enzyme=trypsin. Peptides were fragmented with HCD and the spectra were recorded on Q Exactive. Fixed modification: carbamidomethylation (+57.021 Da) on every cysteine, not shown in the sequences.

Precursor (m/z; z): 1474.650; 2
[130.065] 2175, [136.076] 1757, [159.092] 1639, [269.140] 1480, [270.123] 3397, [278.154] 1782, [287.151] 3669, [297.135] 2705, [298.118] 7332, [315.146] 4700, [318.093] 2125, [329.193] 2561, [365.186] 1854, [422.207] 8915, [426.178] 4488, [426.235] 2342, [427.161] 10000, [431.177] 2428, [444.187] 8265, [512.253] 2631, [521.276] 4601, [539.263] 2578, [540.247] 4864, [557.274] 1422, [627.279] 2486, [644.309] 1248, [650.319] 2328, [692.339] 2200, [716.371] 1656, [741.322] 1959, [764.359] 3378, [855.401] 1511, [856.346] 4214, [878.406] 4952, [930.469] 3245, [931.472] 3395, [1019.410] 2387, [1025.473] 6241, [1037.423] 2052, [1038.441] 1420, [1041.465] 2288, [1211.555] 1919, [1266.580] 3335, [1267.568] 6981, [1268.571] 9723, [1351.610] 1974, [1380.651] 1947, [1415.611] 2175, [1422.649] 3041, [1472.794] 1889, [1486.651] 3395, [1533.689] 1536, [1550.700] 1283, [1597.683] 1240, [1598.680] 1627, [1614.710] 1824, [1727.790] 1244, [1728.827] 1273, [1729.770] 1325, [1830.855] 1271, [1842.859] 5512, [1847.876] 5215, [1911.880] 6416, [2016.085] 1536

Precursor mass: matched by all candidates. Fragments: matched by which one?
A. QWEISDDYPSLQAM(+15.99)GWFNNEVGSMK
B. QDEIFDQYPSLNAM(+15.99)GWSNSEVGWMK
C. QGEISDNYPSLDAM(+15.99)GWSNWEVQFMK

Candidate A, QWEISDDYPSLQAM(+15.99)GWFNNEVGSMK.

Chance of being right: 0.99
Fragment annotation:
* 278.154 = y2 +MK
* 365.186 = y3 +S
* 422.207 = y4 +G
* 521.276 = y5 +V
* 650.319 = y6 +E
* 764.359 = y7 +N
* 878.406 = y8 +N
* 1025.473 = y9 +F
* 1211.555 = y10 +W
* 1268.571 = y11 +G
* 1415.611 = y12 +M(+15.99)
* 1486.651 = y13 +A
* 1614.710 = y14 +Q
* 1727.790 = y15 +L
* 1911.880 = y17 +PS
* 315.146 = b2 +QW
* 444.187 = b3 +E
* 557.274 = b4 +I
* 644.309 = b5 +S
* 1037.423 = b8 +DDY
* 1533.689 = b13
* 1351.610 = y12-CH4SO
* 1422.649 = y13-CH4SO
* 1550.700 = y14-CH4SO
* 1597.683 = y14-NH3
* 855.401 = y15-H2O^2
* 1847.876 = y17-CH4SO
* 297.135 = b2-H2O
* 298.118 = b2-NH3
* 426.178 = b3-H2O
* 427.161 = b3-NH3
* 539.263 = b4-H2O
* 540.247 = b4-NH3
* 627.279 = b5-NH3
* 741.322 = b6-H2O
* 856.346 = b7-H2O
* 1019.410 = b8-H2O
* 287.151 = a2
* 318.093 = int SDD
* 426.235 = int PSLQ
* 431.177 = int ISDD
* 136.076 = imm. Y
* 159.092 = imm. W
* 1598.680 = y14-NH3 13C